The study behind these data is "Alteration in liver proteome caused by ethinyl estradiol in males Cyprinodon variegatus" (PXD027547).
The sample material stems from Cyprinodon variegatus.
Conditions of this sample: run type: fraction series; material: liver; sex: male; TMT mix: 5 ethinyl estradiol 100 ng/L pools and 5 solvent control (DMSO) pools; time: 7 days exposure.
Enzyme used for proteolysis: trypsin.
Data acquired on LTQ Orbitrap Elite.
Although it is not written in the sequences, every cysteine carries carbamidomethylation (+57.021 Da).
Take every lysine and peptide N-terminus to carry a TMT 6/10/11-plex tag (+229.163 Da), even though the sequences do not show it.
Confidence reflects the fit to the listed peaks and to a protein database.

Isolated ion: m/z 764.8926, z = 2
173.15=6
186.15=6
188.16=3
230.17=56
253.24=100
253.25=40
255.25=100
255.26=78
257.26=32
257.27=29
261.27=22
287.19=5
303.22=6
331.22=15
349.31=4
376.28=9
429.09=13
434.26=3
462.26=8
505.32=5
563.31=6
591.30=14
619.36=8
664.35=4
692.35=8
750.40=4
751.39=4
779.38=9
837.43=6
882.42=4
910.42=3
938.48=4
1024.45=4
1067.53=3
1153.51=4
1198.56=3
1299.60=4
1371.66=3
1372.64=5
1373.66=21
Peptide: TMETSMNEK - 0.99
Mods: only the fixed ones | Chemical formula: C57[13C]8H111N13[15N]2O22S2 | Calculated monoisotopic mass: 1527.7679 Da | Share of listed intensity explained: 29% | Bonds covered: 8 of 8 | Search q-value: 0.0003 | Protein: Complement C1q tumor necrosis factor-related protein 3-like (A0A3Q2D0V9) | Residues: 53-61 | Order not shown by the fragments: none
Fragment matches: 230.17 is cleaved tag | 303.22 is a1 | 331.22 is b1 | 376.28 is y1 | 434.26 is a2 | 462.26 is b2 | 505.32 is y2 | 563.31 is a3 | 591.30 is b3 | 619.36 is y3 | 664.35 is a4 | 692.35 is b4 | 750.40 is y4 | 751.39 is a5 | 779.38 is b5 | 837.43 is y5 | 882.42 is a6 | 910.42 is b6 | 938.48 is y6 | 1024.45 is b7 | 1067.53 is y7 | 1153.51 is b8 | 1198.56 is y8